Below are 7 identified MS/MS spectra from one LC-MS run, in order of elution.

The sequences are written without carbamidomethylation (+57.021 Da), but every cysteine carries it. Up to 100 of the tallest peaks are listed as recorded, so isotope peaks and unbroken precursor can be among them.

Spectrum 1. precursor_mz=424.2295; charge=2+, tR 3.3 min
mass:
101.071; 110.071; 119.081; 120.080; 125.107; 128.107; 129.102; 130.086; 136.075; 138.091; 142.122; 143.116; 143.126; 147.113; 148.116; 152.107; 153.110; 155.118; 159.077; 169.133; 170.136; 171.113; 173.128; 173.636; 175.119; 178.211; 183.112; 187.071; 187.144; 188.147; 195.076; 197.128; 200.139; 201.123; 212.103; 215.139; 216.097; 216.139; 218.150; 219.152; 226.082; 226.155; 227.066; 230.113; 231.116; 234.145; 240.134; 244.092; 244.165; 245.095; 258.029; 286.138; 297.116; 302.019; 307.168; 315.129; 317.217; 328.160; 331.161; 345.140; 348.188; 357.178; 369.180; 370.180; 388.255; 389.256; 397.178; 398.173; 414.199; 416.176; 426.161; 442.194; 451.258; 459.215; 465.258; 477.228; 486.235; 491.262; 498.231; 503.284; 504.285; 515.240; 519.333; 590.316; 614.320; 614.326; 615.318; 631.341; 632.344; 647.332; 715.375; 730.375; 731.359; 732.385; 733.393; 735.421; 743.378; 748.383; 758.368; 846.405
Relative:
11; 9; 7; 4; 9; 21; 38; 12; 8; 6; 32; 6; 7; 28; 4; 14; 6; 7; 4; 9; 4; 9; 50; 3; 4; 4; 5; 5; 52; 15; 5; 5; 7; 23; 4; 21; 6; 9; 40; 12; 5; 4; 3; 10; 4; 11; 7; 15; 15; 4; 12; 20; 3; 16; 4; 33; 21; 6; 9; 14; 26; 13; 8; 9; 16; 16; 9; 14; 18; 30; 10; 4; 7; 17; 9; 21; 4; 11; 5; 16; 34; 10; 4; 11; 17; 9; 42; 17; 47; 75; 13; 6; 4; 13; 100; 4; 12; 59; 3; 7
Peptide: VTGLENSK (confidence 99%)
Interpreted peaks:
| m/z | ion |
|---|---|
| 129.10 | y1-H2O |
| 130.09 | y1-NH3 |
| 147.11 | y1 |
| 148.12 | y1 isotope |
| 173.13 | a2 |
| 183.11 | b2-H2O |
| 201.12 | b2 |
| 230.11 | y4-H2O²⁺ |
| 234.15 | y2 |
| 240.13 | b3-H2O |
| 331.16 | y3-NH3 |
| 348.19 | y3 |
| 357.18 | internal-LEN |
| 414.20 | internal-GLEN |
| 459.22 | y4-H2O |
| 477.23 | y4 |
| 590.32 | y5 |
| 614.32 | b6 |
| 647.33 | y6 |
| 730.38 | y7-H2O |
| 731.36 | y7-NH3 |
| 748.38 | y7 |

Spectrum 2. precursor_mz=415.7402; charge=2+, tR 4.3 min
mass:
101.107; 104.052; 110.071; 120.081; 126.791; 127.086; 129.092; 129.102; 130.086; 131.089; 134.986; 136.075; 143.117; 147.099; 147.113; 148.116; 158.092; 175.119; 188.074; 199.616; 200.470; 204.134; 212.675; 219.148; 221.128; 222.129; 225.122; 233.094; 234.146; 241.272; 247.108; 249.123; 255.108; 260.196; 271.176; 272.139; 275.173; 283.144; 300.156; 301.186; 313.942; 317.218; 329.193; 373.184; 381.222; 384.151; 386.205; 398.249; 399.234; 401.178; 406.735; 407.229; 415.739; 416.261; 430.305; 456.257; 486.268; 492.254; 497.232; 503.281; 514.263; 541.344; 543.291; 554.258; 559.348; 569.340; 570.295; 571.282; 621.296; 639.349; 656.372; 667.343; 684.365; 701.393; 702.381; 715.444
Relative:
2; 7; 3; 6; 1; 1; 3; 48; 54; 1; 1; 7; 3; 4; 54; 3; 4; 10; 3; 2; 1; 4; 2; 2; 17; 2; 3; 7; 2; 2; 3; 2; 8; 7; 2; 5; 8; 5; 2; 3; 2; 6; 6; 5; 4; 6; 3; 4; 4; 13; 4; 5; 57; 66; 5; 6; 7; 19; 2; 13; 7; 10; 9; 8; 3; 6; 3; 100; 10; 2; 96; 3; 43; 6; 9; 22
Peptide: DRELGLK (confidence 99%)
Interpreted peaks:
| m/z | ion |
|---|---|
| 101.11 | imm K |
| 129.10 | y1-H2O |
| 130.09 | y1-NH3 |
| 131.09 | y1-NH3 isotope |
| 147.11 | y1 |
| 148.12 | y1 isotope |
| 249.12 | b4-NH3²⁺ |
| 255.11 | b2-NH3 |
| 260.20 | y2 |
| 272.14 | b2 |
| 300.16 | internal-ELG |
| 317.22 | y3 |
| 373.18 | a3 |
| 381.22 | internal-REL-H2O |
| 384.15 | b3-NH3 |
| 399.23 | internal-REL |
| 401.18 | b3 |
| 406.74 | parent-H2O²⁺ |
| 407.23 | parent-NH3²⁺ |
| 415.74 | parent²⁺ |
| 430.31 | y4 |
| 456.26 | internal-RELG |
| 486.27 | a4 |
| 497.23 | b4-NH3 |
| 514.26 | b4 |
| 543.29 | a5 |
| 554.26 | b5-NH3 |
| 559.35 | y5 |
| 571.28 | b5 |
| 656.37 | a6 |
| 667.34 | b6-NH3 |
| 684.37 | b6 |
| 715.44 | y6 |

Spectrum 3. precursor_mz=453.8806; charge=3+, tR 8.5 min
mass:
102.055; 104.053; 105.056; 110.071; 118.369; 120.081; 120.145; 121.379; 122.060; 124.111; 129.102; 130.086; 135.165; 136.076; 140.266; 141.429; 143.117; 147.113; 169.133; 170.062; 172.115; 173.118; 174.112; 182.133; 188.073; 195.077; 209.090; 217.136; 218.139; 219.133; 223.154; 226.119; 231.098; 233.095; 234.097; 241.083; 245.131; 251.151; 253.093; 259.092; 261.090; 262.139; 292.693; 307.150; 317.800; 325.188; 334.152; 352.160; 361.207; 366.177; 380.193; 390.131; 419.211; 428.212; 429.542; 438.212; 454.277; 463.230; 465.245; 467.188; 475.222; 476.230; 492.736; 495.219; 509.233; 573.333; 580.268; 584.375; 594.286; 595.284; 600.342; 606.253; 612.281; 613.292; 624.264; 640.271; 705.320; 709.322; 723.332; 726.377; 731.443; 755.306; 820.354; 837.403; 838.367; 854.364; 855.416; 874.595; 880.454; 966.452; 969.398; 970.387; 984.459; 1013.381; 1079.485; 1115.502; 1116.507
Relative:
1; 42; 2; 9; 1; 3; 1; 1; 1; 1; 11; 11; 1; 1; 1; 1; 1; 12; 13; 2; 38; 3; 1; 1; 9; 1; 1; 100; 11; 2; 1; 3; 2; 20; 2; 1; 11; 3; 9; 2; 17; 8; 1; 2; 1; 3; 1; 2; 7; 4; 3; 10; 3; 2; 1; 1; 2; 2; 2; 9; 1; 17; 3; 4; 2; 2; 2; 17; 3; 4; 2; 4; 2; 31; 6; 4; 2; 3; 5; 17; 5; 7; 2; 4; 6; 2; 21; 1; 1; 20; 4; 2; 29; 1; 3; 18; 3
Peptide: MIMEELHDVDK (confidence 99%)
Interpreted peaks:
| m/z | ion |
|---|---|
| 102.06 | imm E |
| 104.05 | imm M |
| 105.06 | imm M isotope |
| 110.07 | imm H |
| 129.10 | y1-H2O |
| 130.09 | y1-NH3 |
| 147.11 | y1 |
| 217.14 | a2 |
| 218.14 | a2 isotope |
| 223.15 | internal-LH-CO |
| 231.10 | internal-EE-CO |
| 233.10 | internal-ME-CO |
| 234.10 | internal-ME-CO isotope |
| 241.08 | internal-EE-H2O |
| 245.13 | b2 |
| 251.15 | internal-LH |
| 253.09 | internal-HD |
| 259.09 | internal-EE |
| 261.09 | internal-ME |
| 262.14 | y2 |
| 307.15 | y5²⁺ |
| 352.16 | internal-HDV |
| 361.21 | y3 |
| 366.18 | internal-LHD |
| 380.19 | internal-ELH |
| 390.13 | internal-MEE |
| 419.21 | y7-H2O²⁺ |
| 428.21 | y7²⁺ |
| 465.25 | internal-LHDV |
| 467.19 | internal-HDVD |
| 476.23 | y4 |
| 492.74 | y8²⁺ |
| 495.22 | internal-ELHD |
| 509.23 | internal-EELH |
| 595.28 | y5-H2O |
| 613.29 | y5 |
| 726.38 | y6 |
| 837.40 | y7-H2O |
| 855.42 | y7 |
| 966.45 | y8-H2O |
| 984.46 | y8 |
| 1115.50 | y9 |
| 1116.51 | y9 isotope |

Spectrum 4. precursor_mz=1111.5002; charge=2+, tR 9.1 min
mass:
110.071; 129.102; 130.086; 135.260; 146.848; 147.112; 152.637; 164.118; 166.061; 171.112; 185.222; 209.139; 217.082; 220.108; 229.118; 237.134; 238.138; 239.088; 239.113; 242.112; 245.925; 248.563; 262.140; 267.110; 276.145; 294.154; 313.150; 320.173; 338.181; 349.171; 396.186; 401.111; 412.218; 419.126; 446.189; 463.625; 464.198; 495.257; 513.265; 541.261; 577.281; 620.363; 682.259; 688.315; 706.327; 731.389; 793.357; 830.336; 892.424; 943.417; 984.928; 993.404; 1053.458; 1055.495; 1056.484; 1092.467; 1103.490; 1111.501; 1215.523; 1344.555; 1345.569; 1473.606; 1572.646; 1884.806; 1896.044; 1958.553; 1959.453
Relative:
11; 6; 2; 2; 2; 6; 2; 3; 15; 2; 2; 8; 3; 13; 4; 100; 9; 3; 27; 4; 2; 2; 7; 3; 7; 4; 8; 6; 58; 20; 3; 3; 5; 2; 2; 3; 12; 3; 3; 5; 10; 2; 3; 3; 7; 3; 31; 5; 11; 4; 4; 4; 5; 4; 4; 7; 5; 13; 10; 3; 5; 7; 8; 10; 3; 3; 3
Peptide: VHTPSGAVEECYVSELDSDK (confidence 99%)
Interpreted peaks:
| m/z | ion |
|---|---|
| 110.07 | imm H |
| 129.10 | y1-H2O |
| 130.09 | y1-NH3 |
| 147.11 | y1 |
| 171.11 | internal-AV |
| 209.14 | a2 |
| 217.08 | internal-SE |
| 229.12 | internal-VE |
| 237.13 | b2 |
| 238.14 | b2 isotope |
| 239.11 | internal-HT |
| 242.11 | internal-PSG |
| 262.14 | y2 |
| 313.15 | internal-PSGA |
| 320.17 | b3-H2O |
| 338.18 | b3 |
| 349.17 | y3 |
| 401.11 | internal-EEC-H2O |
| 412.22 | internal-PSGAV |
| 419.13 | internal-EEC |
| 446.19 | y4-H2O |
| 464.20 | y4 |
| 541.26 | internal-PSGAVE |
| 577.28 | y5 |
| 688.32 | y6-H2O |
| 706.33 | y6 |
| 731.39 | b8-H2O |
| 793.36 | y7 |
| 892.42 | y8 |
| 984.93 | y18-NH3²⁺ |
| 1053.46 | y19-NH3²⁺ |
| 1055.50 | y9 |
| 1111.50 | parent²⁺ |
| 1215.52 | y10 |
| 1344.56 | y11 |
| 1345.57 | y11 isotope |
| 1473.61 | y12 |
| 1884.81 | y17 |

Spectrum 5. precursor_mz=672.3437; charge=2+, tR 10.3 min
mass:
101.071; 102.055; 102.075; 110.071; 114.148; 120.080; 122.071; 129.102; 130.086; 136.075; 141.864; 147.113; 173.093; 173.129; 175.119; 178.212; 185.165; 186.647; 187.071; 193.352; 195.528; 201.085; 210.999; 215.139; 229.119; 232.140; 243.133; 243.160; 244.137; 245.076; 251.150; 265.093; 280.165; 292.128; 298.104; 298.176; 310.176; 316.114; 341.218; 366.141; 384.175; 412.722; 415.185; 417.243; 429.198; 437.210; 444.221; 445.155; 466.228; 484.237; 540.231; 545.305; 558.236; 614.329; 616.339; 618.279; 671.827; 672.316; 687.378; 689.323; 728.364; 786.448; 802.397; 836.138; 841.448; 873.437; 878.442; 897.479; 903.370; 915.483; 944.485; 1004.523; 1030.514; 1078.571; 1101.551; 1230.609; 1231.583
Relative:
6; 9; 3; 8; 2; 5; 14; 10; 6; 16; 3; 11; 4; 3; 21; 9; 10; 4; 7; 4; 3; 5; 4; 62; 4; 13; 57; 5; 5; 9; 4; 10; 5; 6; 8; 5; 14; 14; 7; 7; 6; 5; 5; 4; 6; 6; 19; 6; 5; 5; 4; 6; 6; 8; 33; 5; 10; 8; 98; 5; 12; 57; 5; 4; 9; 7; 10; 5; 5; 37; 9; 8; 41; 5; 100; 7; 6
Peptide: LEADEVAAQLER (confidence 99%)
Interpreted peaks:
| m/z | ion |
|---|---|
| 101.07 | imm Q |
| 102.06 | imm E |
| 173.09 | internal-EA-CO |
| 175.12 | y1 |
| 187.07 | internal-AD |
| 201.09 | internal-EA |
| 215.14 | a2 |
| 229.12 | internal-EV |
| 243.13 | b2 |
| 244.14 | b2 isotope |
| 245.08 | internal-DE |
| 298.10 | internal-EAD-H2O |
| 316.11 | internal-EAD |
| 415.19 | internal-ADEV |
| 417.24 | y3 |
| 429.20 | b4 |
| 445.16 | internal-EADE |
| 540.23 | b5-H2O |
| 545.31 | y4 |
| 558.24 | b5 |
| 616.34 | y5 |
| 687.38 | y6 |
| 786.45 | y7 |
| 897.48 | y8-H2O |
| 915.48 | y8 |
| 1030.51 | y9 |
| 1101.55 | y10 |
| 1230.61 | y11 |

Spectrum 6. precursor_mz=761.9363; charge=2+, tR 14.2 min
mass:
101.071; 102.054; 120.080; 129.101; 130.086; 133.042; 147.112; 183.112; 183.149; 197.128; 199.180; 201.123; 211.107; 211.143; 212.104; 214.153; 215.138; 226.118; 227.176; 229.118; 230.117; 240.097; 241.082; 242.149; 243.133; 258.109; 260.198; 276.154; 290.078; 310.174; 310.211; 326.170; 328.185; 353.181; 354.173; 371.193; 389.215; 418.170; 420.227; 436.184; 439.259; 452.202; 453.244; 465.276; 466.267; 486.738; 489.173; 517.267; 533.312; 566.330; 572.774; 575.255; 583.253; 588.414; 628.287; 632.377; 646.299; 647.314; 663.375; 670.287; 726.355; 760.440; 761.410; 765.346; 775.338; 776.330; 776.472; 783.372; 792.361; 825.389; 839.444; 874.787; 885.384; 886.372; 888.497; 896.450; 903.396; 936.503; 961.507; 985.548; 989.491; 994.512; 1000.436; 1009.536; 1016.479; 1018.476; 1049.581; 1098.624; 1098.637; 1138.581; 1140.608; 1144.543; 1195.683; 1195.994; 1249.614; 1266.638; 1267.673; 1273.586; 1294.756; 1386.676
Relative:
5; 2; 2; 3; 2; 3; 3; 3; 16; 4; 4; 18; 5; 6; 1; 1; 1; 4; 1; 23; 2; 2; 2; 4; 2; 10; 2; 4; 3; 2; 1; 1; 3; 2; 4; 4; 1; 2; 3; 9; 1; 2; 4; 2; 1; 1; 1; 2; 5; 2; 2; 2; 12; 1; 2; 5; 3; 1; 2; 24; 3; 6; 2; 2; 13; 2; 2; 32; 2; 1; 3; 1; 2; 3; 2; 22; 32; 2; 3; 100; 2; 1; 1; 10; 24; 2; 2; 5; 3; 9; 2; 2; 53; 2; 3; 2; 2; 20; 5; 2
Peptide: EVVPLPQQVLCLK (confidence 99%)
Interpreted peaks:
| m/z | ion |
|---|---|
| 101.07 | imm Q |
| 102.05 | a1 |
| 129.10 | y1-H2O |
| 130.09 | y1-NH3 |
| 133.04 | imm C(cam) |
| 147.11 | y1 |
| 201.12 | a2 |
| 211.11 | b2-H2O |
| 229.12 | b2 |
| 260.20 | y2 |
| 310.17 | b3-H2O |
| 310.21 | internal-VPL |
| 328.19 | b3 |
| 420.23 | y3 |
| 453.24 | internal-PQQV |
| 533.31 | y4 |
| 566.33 | internal-PQQVL |
| 632.38 | y5 |
| 726.36 | internal-PQQVLC |
| 888.50 | y7 |
| 985.55 | y8 |
| 1098.64 | y9 |
| 1195.68 | y10 |
| 1294.76 | y11 |

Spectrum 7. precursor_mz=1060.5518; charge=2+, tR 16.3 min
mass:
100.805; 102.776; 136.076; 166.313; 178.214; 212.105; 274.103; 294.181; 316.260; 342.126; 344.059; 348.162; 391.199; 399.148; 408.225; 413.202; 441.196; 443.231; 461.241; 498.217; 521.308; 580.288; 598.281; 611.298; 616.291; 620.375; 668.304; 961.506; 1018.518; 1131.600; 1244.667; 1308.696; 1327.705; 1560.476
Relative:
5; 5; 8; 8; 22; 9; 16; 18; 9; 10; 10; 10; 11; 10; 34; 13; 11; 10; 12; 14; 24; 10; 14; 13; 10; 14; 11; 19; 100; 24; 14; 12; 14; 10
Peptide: AASEGLSLM(ox)LIGPEDVINFK (confidence 90%)
Interpreted peaks:
| m/z | ion |
|---|---|
| 212.11 | b3-H2O |
| 274.10 | internal-SEG |
| 294.18 | y2 |
| 391.20 | y3-NH3 |
| 399.15 | internal-GPED |
| 408.23 | y3 |
| 441.20 | internal-PEDV |
| 461.24 | internal-LSLM(ox) |
| 521.31 | y4 |
| 598.28 | b7-H2O |
| 616.29 | b7 |
| 620.38 | y5 |
| 961.51 | y8 |
| 1018.52 | y9 |
| 1131.60 | y10 |
| 1244.67 | y11 |

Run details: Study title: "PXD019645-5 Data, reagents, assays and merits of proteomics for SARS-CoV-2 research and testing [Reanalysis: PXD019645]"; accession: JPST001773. The digest was prepared with trypsin. Note that the instrument was Orbitrap Fusion Lumos.